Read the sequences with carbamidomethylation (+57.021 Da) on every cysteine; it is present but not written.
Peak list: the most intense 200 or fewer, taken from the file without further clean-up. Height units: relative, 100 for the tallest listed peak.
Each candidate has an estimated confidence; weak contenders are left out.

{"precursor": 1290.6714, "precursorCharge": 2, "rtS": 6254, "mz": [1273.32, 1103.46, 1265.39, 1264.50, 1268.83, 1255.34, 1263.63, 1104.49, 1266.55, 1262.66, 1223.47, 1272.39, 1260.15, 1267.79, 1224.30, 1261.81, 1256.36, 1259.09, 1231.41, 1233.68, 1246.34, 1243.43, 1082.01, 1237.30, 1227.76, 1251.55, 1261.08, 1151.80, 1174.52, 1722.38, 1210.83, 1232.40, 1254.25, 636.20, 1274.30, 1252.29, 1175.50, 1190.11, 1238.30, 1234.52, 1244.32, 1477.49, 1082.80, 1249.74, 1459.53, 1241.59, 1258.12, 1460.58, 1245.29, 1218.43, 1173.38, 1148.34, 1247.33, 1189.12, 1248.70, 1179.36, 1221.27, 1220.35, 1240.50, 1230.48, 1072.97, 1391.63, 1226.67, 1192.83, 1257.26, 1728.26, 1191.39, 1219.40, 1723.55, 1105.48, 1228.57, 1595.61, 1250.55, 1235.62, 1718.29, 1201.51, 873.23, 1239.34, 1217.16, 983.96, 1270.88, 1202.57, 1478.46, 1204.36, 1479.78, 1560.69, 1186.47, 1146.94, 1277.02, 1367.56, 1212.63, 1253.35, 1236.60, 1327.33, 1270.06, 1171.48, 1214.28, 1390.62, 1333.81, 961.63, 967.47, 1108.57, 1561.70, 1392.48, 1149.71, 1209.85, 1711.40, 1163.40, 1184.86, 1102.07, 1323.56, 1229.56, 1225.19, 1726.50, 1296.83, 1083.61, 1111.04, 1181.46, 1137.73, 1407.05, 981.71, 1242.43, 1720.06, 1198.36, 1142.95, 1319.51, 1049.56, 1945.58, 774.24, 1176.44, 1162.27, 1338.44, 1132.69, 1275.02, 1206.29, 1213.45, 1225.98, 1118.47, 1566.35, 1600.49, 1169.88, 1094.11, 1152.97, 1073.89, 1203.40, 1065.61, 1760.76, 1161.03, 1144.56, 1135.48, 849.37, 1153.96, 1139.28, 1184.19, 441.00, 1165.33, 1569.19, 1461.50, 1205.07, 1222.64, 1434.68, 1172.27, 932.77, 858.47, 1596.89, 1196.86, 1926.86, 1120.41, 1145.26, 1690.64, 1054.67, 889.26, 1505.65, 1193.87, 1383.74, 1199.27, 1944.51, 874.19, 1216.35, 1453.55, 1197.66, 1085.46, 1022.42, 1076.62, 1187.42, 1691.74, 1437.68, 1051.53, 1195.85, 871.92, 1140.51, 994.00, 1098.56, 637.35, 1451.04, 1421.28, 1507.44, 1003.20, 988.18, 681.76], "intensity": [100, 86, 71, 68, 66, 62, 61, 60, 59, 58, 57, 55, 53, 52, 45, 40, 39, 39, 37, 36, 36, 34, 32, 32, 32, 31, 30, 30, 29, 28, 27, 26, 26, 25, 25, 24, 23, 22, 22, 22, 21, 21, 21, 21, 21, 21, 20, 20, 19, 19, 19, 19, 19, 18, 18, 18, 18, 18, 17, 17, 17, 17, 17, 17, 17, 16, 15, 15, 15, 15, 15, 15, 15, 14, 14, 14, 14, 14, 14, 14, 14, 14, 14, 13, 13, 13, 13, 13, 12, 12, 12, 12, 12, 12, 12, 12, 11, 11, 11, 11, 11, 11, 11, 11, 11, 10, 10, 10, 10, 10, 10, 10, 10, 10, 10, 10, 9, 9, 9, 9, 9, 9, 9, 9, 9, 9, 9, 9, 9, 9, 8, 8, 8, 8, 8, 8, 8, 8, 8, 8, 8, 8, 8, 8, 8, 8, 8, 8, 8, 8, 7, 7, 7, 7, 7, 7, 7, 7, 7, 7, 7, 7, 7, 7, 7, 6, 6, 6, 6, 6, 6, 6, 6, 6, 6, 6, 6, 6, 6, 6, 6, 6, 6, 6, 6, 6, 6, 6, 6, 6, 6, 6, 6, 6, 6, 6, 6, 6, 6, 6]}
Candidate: VTYVEDIAEGLESAPSALVGLFSGR (prob. 0.90)
Modified residues: none; Monoisotopic mass: 2579.3119 Da; Share of listed intensity explained: 10%; Cleavages seen: 6 of 24; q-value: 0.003
Peak annotations:
m/z 636.20: y_6
m/z 1103.46: y_11
m/z 1174.52: y_12
m/z 1261.81: y_13
m/z 1390.62: y_14
m/z 1560.69: y_16
m/z 1319.51: b_12
m/z 1926.86: b_19-H2O
m/z 1049.56: a_10
m/z 637.35: y_6 iso1
m/z 1104.49: y_11 iso1
m/z 1175.50: y_12 iso1
m/z 1561.70: y_16 iso1

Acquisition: Digested with trypsin. Fragmentation type: CID. Fragment masses are of low resolution, good to about 0.5 m/z.